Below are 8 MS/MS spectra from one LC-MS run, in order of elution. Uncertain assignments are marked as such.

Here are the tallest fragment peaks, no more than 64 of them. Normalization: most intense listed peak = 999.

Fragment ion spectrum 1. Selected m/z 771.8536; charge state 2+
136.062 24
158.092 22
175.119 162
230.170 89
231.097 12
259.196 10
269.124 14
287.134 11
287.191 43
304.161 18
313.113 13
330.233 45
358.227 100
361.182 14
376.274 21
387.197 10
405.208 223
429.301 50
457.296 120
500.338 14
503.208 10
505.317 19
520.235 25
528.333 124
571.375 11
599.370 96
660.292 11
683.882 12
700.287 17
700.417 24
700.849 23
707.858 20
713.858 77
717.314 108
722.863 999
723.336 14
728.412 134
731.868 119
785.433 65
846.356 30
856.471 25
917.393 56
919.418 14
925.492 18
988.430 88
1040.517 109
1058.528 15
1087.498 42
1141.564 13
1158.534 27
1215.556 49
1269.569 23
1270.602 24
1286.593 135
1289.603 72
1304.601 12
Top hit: (+229.16)-GAVAAEGAS(+79.97)DTER
ID confidence: 99%
Fragment annotation:
175.119 y1+
304.161 y2+
405.208 y3+
520.235 y4+
287.191 b1+
358.227 b2+
457.296 b3+
528.333 b4+
599.370 b5+
728.412 b6+
785.433 b7+
856.471 b8+
158.092 y1-NH3+
287.134 y2-NH3+
387.197 y3-H2O+
503.208 y4-NH3+
660.292 y6-H3PO4+
717.314 y7-H3PO4+
846.356 y8-H3PO4+
917.393 y9-H3PO4+
988.430 y10-H3PO4+
1087.498 y11-H3PO4+
1158.534 y12-H3PO4+
925.492 b9-H3PO4+
1040.517 b10-H3PO4+
1141.564 b11-H3PO4+
1270.602 b12-H3PO4+
259.196 a1+
330.233 a2+
429.301 a3+
500.338 a4+
571.375 a5+
700.417 a6+
722.863 p-H3PO4++
231.097 TE internal
230.170 intact tag

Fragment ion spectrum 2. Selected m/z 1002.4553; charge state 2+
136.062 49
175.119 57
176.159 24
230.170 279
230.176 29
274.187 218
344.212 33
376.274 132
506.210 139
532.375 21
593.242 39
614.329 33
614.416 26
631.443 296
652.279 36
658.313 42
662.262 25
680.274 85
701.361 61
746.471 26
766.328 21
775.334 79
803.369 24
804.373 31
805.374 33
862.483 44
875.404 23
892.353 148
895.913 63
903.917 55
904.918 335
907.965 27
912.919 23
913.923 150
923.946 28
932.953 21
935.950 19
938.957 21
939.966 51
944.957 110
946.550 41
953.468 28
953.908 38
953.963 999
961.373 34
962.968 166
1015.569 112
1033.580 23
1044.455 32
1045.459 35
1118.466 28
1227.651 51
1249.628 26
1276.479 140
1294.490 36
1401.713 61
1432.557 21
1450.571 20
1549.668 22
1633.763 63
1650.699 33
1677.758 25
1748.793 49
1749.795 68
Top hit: (+229.16)-C(+57.02)DSSPDS(+79.97)AEDVRK(+229.16)
ID confidence: 85%
Fragment annotation:
376.274 y1+
532.375 y2+
631.443 y3+
746.471 y4+
946.550 y6+
614.416 y3-NH3+
1015.569 y7-H3PO4+
1227.651 y9-H3PO4+
614.329 y9-H3PO4++
1401.713 y11-H3PO4+
701.361 y11-H3PO4++
953.468 p-H3PO4++
230.170 intact tag

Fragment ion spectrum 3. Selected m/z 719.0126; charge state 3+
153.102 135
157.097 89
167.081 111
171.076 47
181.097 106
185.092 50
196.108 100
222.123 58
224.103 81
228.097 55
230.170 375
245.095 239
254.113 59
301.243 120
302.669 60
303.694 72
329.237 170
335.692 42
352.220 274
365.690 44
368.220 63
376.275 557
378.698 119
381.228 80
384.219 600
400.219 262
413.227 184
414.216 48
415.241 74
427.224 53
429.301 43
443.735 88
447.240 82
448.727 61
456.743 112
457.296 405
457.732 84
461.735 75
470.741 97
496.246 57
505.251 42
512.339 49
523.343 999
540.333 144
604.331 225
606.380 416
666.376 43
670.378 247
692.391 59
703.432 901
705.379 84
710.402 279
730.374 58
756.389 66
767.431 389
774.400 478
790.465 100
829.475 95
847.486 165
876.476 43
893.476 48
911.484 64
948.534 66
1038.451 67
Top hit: (+229.16)-VQM(+15.99)TS(+79.97)PSSTGSPM(+15.99)FK(+229.16)
ID confidence: 95%
Fragment annotation:
376.275 y1+
523.343 y2+
670.378 y3+
335.692 y3++
767.431 y4+
384.219 y4++
911.484 y6+
329.237 b1+
457.296 b2+
604.331 b3+
705.379 b4+
606.380 y3-CH4SO+
303.694 y3-CH4SO++
703.432 y4-CH4SO+
352.220 y4-CH4SO++
790.465 y5-CH4SO+
847.486 y6-CH4SO+
893.476 y6-H2O+
447.240 y6-H2O++
948.534 y7-CH4SO+
540.333 b3-CH4SO+
774.400 b5-H3PO4+
1038.451 b7-H2O+
301.243 a1+
429.301 a2+
157.097 PS-CO internal
167.081 PS-H2O internal
185.092 PS internal
245.095 PM(+15.99) internal
230.170 intact tag

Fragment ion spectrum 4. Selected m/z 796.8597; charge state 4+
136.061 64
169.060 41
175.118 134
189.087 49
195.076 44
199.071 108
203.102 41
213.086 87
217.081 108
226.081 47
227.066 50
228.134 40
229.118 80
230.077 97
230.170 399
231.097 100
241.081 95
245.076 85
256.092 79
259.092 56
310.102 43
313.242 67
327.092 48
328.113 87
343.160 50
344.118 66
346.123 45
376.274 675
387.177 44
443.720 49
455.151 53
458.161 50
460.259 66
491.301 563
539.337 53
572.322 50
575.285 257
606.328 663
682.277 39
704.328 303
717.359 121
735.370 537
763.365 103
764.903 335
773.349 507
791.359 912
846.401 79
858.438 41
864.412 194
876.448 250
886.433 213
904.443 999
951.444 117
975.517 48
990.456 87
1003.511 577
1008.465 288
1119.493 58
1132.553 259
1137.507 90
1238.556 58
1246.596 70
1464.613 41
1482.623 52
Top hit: (+229.16)-TEDESLVENNDNIDETEGSEEDDK(+229.16)
ID confidence: 99%
Fragment annotation:
376.274 y1+
491.301 y2+
606.328 y3+
735.370 y4+
864.412 y5+
951.444 y6+
1008.465 y7+
1137.507 y8+
1238.556 y9+
1482.623 y11+
460.259 b2+
575.285 b3+
704.328 b4+
791.359 b5+
904.443 b6+
1003.511 b7+
1132.553 b8+
1246.596 b9+
717.359 y4-H2O+
846.401 y5-H2O+
990.456 y7-H2O+
1119.493 y8-H2O+
1464.613 y11-H2O+
773.349 b5-H2O+
886.433 b6-H2O+
763.365 a5+
876.448 a6+
975.517 a7+
189.087 ES-CO internal
199.071 ES-H2O internal
203.102 ET-CO internal
213.086 ET-H2O internal
217.081 ES internal
227.066 ED-H2O internal
228.134 NI internal
229.118 VE internal
230.077 ND internal
231.097 ET internal
241.081 EE-H2O internal
245.076 ED internal
259.092 EE internal
328.113 DET-H2O internal
343.160 VEN internal
344.118 NND internal
346.123 DET internal
458.161 NNDN internal
230.170 intact tag

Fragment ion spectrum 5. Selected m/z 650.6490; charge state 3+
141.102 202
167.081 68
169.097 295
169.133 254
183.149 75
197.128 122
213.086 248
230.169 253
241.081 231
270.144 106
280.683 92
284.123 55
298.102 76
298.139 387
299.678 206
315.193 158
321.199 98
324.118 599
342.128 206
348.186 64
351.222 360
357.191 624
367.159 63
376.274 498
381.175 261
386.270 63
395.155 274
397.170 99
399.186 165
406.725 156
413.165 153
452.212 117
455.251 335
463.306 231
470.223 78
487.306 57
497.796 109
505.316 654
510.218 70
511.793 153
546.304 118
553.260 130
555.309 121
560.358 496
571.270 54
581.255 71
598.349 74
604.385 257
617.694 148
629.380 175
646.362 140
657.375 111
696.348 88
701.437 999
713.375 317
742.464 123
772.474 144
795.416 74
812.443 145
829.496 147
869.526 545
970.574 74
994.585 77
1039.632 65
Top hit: (+42.01)-SET(+79.97)APAETATPAPVEK(+229.16)
ID confidence: 50%
Next best: (+42.01)-S(+79.97)ETAPAETATPAPVEK(+229.16), probability 45%
Fragment annotation for the leading candidate:
376.274 y1+
505.316 y2+
604.385 y3+
701.437 y4+
351.222 y4++
772.474 y5+
869.526 y6+
970.574 y7+
487.306 y2-H2O+
241.081 b2-H2O+
342.128 b3-H3PO4+
413.165 b4-H3PO4+
510.218 b5-H3PO4+
581.255 b6-H3PO4+
270.144 ATP internal
298.139 PAE internal
399.186 PAET internal
470.223 PAETA internal
571.270 PAETAT internal
230.169 intact tag

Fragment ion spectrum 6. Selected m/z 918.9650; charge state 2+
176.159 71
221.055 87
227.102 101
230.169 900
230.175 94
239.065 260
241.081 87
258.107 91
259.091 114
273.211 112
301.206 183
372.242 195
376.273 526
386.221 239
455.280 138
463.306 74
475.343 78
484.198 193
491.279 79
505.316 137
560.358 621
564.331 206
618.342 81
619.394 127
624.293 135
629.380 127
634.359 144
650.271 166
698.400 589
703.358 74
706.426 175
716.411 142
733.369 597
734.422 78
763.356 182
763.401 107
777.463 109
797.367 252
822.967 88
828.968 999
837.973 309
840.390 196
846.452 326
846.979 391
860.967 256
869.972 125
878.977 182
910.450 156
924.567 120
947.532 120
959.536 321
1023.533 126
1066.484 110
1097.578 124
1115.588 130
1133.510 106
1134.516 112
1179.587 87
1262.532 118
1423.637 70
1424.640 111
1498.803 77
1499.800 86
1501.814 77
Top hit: (+229.16)-AAM(+15.99)YDIISS(+79.97)PSK(+229.16)
ID confidence: 95%
Fragment annotation:
376.273 y1+
463.306 y2+
560.358 y3+
301.206 b1+
372.242 b2+
797.367 b5+
910.450 b6+
1023.533 b7+
629.380 y4-H3PO4+
716.411 y5-H3PO4+
455.280 b3-CH4SO+
618.342 b4-CH4SO+
733.369 b5-CH4SO+
846.452 b6-CH4SO+
959.536 b7-CH4SO+
1179.587 b9-H3PO4+
273.211 a1+
491.279 a3+
869.972 p-H3PO4++
230.169 intact tag

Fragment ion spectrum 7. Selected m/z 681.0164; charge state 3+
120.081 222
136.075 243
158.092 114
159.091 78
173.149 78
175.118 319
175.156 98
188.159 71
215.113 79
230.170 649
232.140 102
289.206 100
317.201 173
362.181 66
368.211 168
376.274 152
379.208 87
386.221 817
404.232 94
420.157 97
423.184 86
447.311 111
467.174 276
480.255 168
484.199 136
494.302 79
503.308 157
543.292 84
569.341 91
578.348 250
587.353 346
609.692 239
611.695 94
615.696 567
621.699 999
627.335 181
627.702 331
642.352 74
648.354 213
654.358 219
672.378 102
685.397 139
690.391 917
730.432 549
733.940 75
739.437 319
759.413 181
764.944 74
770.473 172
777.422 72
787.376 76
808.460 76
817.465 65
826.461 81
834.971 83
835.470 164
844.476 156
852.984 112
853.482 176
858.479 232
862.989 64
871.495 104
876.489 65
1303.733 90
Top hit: (+229.16)-SS(+79.97)PFK(+229.16)VS(+79.97)PLTFGR
ID confidence: 99%
Fragment annotation:
175.118 y1+
232.140 y2+
379.208 y3+
480.255 y4+
690.391 y6+
317.201 b1+
484.199 b2+
543.292 b5++
158.092 y1-NH3+
215.113 y2-NH3+
362.181 y3-NH3+
672.378 y6-H2O+
759.413 y7-H3PO4+
858.479 y8-H3PO4+
730.432 y11-H3PO4++
386.221 b2-H3PO4+
494.302 b5-H3PO4++
627.335 b7-H3PO4++
289.206 a1+
648.354 p-H3PO4+++
120.081 imm F
230.170 intact tag

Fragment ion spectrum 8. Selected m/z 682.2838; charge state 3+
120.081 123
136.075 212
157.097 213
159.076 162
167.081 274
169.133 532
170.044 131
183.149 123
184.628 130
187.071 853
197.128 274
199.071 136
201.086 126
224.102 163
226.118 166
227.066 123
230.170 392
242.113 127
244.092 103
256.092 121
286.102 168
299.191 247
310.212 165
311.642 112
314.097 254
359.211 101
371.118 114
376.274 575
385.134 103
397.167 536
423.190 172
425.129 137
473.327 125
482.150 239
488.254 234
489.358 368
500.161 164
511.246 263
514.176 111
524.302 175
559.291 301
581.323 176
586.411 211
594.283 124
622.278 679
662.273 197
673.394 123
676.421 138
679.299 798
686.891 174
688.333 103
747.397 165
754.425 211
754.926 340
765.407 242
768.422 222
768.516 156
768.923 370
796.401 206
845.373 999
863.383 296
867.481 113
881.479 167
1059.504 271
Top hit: (+229.16)-S(+79.97)PQGPSPVLAEDS(+79.97)EGEG
ID confidence: 75%
Next best: (+229.16)-S(+79.97)PQGPS(+79.97)PVLAEDSEGEG, probability 10%
Fragment annotation for the leading candidate:
397.167 b1+
622.278 b3+
679.299 b4+
863.383 b6+
1059.504 b8+
187.071 y2-H2O+
244.092 y3-H2O+
524.302 b3-H3PO4+
581.323 b4-H3PO4+
662.273 b4-NH3+
765.407 b6-H3PO4+
845.373 b6-H2O+
594.283 a3+
224.102 GPS-H2O internal
242.113 GPS internal
310.212 PVL internal
230.170 intact tag

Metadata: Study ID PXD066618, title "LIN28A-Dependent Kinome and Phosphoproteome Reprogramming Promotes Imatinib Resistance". The sample was taken from Homo sapiens. Conditions of this sample: material: cells; medium: IMDM with GlutaMAX and 10% fetal bovine serum; extract: pSer/pThr phosphopeptides (Ti4+-IMAC). Peptides were generated by digestion with trypsin. MS2 spectra: HCD, acquired on Q Exactive Plus.